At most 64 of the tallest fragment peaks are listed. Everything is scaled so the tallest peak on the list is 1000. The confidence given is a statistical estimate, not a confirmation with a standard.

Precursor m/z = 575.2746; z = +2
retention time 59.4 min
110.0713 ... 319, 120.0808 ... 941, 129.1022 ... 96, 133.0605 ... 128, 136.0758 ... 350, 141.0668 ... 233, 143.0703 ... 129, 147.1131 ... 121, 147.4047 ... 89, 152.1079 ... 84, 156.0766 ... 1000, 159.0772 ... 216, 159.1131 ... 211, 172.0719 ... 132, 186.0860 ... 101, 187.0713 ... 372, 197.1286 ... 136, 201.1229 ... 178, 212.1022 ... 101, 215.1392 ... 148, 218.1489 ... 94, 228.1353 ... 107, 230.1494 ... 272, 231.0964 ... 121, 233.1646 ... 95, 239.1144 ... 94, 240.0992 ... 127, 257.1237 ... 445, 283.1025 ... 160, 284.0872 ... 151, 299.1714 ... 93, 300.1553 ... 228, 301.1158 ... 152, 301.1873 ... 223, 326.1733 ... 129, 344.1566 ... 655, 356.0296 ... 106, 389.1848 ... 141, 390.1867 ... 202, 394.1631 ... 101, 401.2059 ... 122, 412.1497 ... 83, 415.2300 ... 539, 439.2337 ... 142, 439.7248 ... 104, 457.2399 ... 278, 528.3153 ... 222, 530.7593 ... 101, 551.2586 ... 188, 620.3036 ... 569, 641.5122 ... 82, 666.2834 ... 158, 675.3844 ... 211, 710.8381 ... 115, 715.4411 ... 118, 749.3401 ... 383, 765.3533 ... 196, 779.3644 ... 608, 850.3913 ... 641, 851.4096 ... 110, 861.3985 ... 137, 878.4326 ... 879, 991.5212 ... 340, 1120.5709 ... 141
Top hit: ADLTEYLSTH
P(correct): 99%
PTMs: none
Monoisotopic mass: 1148.5350 Da
Mass error: -0.3 ppm
Backbone bonds with an ion: 8 of 9
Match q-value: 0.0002
Termini: one end was not made by the enzyme
Order not fixed by the main ion series: A1-D2
Fragment assignments:
ion	m/z
immonium H	110.0713
immonium Y	136.0758
y1	156.0766
a2	159.0772
b2	187.0713
y2-H2O	239.1144
y2	257.1237
b3	300.1553
y3	344.1566
int. TEY	394.1631
b4	401.2059
y4-H2O	439.2337
y4	457.2399
y5	620.3036
y6	749.3401
y7	850.3913

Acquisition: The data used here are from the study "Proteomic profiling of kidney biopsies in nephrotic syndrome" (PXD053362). Material from Homo sapiens was analysed. Sample conditions: material: laser-microdissected kidney biopsy tissue (FFPE); clinical group: idiopathic nephrotic syndrome. The digesting enzyme was trypsin. The spectra come from Orbitrap Exploris 480, and fragmentation was by HCD.